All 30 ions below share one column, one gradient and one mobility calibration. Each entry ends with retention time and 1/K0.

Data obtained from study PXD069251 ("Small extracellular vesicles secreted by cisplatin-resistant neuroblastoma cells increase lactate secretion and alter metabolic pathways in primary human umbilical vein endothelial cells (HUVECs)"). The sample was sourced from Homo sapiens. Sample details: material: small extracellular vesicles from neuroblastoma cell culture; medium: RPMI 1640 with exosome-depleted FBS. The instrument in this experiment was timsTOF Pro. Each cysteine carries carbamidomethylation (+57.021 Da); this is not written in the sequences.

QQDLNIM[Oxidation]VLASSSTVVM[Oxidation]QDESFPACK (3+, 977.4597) RT 43.5 min; 1/K0 = 1.182
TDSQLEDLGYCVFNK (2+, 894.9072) RT 40.8 min; 1/K0 = 1.091
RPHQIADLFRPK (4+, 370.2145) RT 18.8 min; 1/K0 = 0.734
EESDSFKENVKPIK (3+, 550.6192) RT 14.5 min; 1/K0 = 0.834
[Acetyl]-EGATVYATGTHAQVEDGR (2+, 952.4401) RT 18.9 min; 1/K0 = 1.183
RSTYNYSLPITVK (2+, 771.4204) RT 29.3 min; 1/K0 = 1.057
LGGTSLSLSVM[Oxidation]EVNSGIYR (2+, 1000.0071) RT 39.6 min; 1/K0 = 1.160
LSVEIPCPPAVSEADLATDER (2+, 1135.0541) RT 43.3 min; 1/K0 = 1.247
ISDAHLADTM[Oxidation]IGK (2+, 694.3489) RT 17.7 min; 1/K0 = 0.994
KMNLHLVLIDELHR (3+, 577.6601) RT 34.1 min; 1/K0 = 0.848
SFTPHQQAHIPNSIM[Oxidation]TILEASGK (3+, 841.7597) RT 34.9 min; 1/K0 = 0.970
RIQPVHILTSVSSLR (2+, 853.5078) RT 30.4 min; 1/K0 = 1.105
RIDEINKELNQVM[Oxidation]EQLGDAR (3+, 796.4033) RT 36.6 min; 1/K0 = 0.911
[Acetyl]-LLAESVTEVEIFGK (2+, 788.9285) RT 54.0 min; 1/K0 = 1.098
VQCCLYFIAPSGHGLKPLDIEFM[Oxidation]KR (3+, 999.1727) RT 40.6 min; 1/K0 = 1.052
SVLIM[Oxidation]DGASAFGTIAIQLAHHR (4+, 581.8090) RT 46.1 min; 1/K0 = 0.839
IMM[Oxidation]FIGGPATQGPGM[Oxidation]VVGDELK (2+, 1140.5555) RT 42.7 min; 1/K0 = 1.224
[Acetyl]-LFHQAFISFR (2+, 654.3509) RT 47.1 min; 1/K0 = 0.963
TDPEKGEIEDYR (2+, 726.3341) RT 14.7 min; 1/K0 = 0.984
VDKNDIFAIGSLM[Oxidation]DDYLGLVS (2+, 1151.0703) RT 57.4 min; 1/K0 = 1.247
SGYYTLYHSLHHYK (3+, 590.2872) RT 19.0 min; 1/K0 = 0.863
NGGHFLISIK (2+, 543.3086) RT 25.8 min; 1/K0 = 0.891
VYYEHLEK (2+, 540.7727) RT 13.3 min; 1/K0 = 0.899
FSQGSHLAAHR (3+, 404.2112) RT 8.3 min; 1/K0 = 0.719
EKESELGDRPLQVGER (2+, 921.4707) RT 16.7 min; 1/K0 = 1.101
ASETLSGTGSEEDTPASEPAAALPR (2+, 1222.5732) RT 28.5 min; 1/K0 = 1.230
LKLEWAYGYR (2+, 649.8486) RT 32.3 min; 1/K0 = 0.968
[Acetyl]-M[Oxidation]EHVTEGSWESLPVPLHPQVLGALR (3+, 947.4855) RT 48.8 min; 1/K0 = 1.036
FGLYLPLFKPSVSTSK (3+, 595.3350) RT 48.0 min; 1/K0 = 0.832
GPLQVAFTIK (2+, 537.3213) RT 38.2 min; 1/K0 = 0.858